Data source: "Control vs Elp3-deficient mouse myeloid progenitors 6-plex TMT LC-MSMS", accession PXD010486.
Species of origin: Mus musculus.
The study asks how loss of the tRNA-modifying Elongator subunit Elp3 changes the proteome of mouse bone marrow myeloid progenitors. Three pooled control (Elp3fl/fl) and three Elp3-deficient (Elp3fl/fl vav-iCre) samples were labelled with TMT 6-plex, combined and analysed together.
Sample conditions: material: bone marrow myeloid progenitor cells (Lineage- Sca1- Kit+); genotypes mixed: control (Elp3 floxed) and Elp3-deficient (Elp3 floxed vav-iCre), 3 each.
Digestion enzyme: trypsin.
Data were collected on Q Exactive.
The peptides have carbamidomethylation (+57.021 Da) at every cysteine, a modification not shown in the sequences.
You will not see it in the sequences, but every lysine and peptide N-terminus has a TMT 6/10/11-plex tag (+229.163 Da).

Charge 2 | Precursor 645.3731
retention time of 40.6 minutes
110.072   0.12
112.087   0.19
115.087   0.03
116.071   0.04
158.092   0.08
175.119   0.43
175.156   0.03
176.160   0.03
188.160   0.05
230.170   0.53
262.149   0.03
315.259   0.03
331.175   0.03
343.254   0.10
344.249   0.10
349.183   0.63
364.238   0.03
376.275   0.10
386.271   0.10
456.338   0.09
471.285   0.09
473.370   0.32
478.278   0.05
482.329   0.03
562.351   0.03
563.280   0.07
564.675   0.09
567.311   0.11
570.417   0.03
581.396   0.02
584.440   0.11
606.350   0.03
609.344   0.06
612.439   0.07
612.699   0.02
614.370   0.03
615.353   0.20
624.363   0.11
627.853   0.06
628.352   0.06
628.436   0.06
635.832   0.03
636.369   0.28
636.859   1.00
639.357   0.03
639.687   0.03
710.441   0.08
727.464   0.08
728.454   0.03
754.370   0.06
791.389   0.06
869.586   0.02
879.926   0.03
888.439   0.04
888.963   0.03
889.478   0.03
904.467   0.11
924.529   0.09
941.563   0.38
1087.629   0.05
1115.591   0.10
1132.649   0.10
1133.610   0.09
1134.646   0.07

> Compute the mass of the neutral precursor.
1288.732 Da, i.e. (m/z − 1.00728) × 2.

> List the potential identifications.
RLVEVDSSR, 99%

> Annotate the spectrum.
175.119 is y1; 262.149 is y2; 349.183 is y3; 563.280 is y5; 791.389 is y7; 904.467 is y8; 386.271 is b1; 727.464 is b4; 364.238 is b4^2+; 941.563 is b6; 471.285 is b6^2+; 158.092 is y1-NH3; 331.175 is y3-H2O; 482.329 is b2-NH3; 581.396 is b3-NH3; 710.441 is b4-NH3; 924.529 is b6-NH3; 636.369 is p-H2O^2+; 636.859 is p-NH3^2+; 112.087 is imm R-NH3; 230.170 is tag ion

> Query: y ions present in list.
y1, y2, y3, y5, y7 and y8.